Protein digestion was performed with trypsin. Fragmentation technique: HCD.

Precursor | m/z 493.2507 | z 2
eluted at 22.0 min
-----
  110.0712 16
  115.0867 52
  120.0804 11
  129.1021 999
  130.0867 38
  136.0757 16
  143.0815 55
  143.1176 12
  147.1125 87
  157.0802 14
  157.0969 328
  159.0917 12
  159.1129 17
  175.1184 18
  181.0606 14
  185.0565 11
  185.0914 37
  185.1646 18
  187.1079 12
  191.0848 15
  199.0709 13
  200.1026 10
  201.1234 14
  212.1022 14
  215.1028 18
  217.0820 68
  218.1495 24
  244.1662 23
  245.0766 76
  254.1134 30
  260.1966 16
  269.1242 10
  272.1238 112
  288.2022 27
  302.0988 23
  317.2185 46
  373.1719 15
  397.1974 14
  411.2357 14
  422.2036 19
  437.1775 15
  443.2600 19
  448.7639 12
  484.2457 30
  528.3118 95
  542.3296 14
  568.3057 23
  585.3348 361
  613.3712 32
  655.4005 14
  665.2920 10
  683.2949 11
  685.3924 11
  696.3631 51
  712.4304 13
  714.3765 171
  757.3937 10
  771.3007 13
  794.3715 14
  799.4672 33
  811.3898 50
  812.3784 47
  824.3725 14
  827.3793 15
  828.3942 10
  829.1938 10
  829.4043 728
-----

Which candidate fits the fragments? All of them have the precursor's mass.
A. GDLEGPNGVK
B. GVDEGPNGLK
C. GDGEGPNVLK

Select B (GVDEGPNGLK). A count of matched b and y ions gives 2 for A, 9 for B and 2 for C.

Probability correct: 99%
Annotated peaks:
129.1021,a2
829.4043,y8
585.3348,y6
157.0969,b2
714.3765,y7
272.1238,b3
528.3118,y5
147.1125,y1
245.0766,DE internal
217.0820,DE-CO internal
696.3631,y7-H2O
811.3898,y8-H2O
812.3784,y8-NH3
317.2185,y3
130.0867,y1-NH3
484.2457,p-H2O 2+
254.1134,b3-H2O
302.0988,DEG internal
568.3057,y6-NH3
215.1028,VD internal
260.1966,y2
212.1022,PN internal
187.1079,VD-CO internal
269.1242,GPN internal
Probable second peptide in the scan: SPSVAVAQPK (2+), giving b2 185.0914, y2 244.1662, y4 443.2600, y5 542.3296, y7 712.4304, y8 799.4672